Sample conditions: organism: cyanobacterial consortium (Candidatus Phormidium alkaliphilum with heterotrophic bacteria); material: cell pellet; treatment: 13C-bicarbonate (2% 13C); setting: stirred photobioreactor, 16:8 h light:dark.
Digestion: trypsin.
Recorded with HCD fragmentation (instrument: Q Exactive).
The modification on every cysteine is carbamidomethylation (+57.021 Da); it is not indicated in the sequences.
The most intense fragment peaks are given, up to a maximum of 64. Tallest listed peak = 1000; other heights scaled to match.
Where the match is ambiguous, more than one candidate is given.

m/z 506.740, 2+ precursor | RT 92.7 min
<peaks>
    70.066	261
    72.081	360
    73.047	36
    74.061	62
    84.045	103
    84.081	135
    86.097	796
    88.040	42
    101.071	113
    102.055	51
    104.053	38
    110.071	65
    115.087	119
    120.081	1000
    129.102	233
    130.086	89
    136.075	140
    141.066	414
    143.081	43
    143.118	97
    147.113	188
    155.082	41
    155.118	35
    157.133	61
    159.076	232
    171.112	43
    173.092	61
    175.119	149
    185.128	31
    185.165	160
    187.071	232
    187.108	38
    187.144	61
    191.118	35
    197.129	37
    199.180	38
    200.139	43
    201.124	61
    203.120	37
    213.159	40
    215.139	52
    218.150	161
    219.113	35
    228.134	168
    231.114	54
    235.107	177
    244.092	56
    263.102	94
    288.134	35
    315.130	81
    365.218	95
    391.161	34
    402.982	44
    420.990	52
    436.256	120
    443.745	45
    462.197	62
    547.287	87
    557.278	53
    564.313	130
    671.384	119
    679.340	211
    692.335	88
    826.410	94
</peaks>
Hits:
1) ADFDQAFAK | 0.99
Backbone bonds with an ion: 7 of 8; Observed mass: 1011.465 Da; Stretches of unproven order: A1-D2
Peak assignments:
<peaks>
    70.066	261 <?>
    72.081	360 <?>
    73.047	36 <?>
    74.061	62 <?>
    84.045	103 <Imm-Q-NH3>
    84.081	135 <Imm-K-NH3>
    86.097	796 <?>
    88.040	42 <Imm-D>
    101.071	113 <Imm-Q>
    102.055	51 <?>
    104.053	38 <?>
    110.071	65 <?>
    115.087	119 <?>
    120.081	1000 <Imm-F>
    129.102	233 <y1-H2O+>
    130.086	89 <y1-NH3+>
    136.075	140 <?>
    141.066	414 <?>
    143.081	43 <?>
    143.118	97 <?>
    147.113	188 <y1+>
    155.082	41 <?>
    155.118	35 <?>
    157.133	61 <?>
    159.076	232 <a2+>
    171.112	43 <?>
    173.092	61 <?>
    175.119	149 <?>
    185.128	31 <?>
    185.165	160 <?>
    187.071	232 <b2+>
    187.108	38 <?>
    187.144	61 <?>
    191.118	35 <?>
    197.129	37 <?>
    199.180	38 <?>
    200.139	43 <y2-H2O+>
    201.124	61 <y2-NH3+>
    203.120	37 <?>
    213.159	40 <?>
    215.139	52 <?>
    218.150	161 <y2+>
    219.113	35 <?>
    228.134	168 <?>
    231.114	54 <?>
    235.107	177 <?>
    244.092	56 <?>
    263.102	94 <?>
    288.134	35 <?>
    315.130	81 <int(DQA)>
    365.218	95 <y3+>
    391.161	34 <int(FDQ)>
    402.982	44 <?>
    420.990	52 <?>
    436.256	120 <y4+>
    443.745	45 <?>
    462.197	62 <int(FDQA)>
    547.287	87 <y5-NH3+>
    557.278	53 <?>
    564.313	130 <y5+>
    671.384	119 <?>
    679.340	211 <y6+>
    692.335	88 <?>
    826.410	94 <y7+>
</peaks>